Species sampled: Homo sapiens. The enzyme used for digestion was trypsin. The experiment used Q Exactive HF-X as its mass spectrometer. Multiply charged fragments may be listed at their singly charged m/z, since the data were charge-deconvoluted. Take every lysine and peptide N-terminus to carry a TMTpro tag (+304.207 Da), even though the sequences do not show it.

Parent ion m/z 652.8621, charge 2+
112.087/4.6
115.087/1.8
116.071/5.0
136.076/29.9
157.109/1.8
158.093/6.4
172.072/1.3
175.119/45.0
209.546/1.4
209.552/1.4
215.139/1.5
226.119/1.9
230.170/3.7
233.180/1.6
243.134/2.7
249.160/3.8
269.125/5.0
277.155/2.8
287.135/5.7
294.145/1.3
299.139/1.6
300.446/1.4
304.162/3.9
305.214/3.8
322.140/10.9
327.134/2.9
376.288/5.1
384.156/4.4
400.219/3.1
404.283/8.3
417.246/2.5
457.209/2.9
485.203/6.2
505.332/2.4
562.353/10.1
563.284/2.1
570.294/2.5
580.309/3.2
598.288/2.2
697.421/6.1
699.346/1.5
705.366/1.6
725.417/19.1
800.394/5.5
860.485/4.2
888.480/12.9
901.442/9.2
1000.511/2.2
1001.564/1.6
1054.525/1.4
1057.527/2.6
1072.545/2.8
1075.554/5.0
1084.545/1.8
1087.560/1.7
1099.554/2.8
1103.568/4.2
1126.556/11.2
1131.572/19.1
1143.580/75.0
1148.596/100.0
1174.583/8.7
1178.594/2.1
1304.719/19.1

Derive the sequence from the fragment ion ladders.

The precursor at m/z 652.8621, charge 2+, has a neutral mass of 1303.710 Da.

For the y series, read from the C-terminus and start from water plus a proton (19.018):
y1 175.119: +156.101 = R
y2 304.162: +129.043 = E
y3 417.246: +113.084 = L/I
y4 580.309: +163.063 = Y
y6 800.394: +220.085 = a gap consistent with G + Y
y7 901.442: +101.048 = T
Beyond the last y ion, up to the whole peptide (MH+): 403.27 = V with the terminal +304.21

b series, read from the N-terminus, beginning at a proton (1.007):
b1 404.283: +403.276 = V with the terminal +304.21
b2 505.332: +101.049 = T
b3 562.353: +57.021 = G
b4 725.417: +163.064 = Y
b5 888.480: +163.063 = Y
b6 1001.564: +113.084 = L/I
From the last b ion up to MH+ less water: 285.14 = a gap consistent with E + R, or V + W

The matched sequence, VTGYYIER, has a theoretical mass of 1303.710 Da. The steps do not tell L from I, so the letters chosen there are not shown by the ladders.

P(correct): 99%
Fragment annotation:
y1 175.119
y2 304.162
y3 417.246
y4 580.309
y6 800.394
y7 901.442
b1 404.283
b2 505.332
b3 562.353
b4 725.417
b5 888.480
b6 1001.564
y1-H2O 157.109
y1-NH3 158.093
y2-NH3 287.135
y3-NH3 400.219
y4-NH3 563.284
a1 376.288
a4 697.421
a5 860.485
parent 1304.719
int(TGY) 322.140
int(GYY) 384.156
int(TGYY) 485.203
imm R-NH3 112.087
imm Y 136.076
whole tag 305.214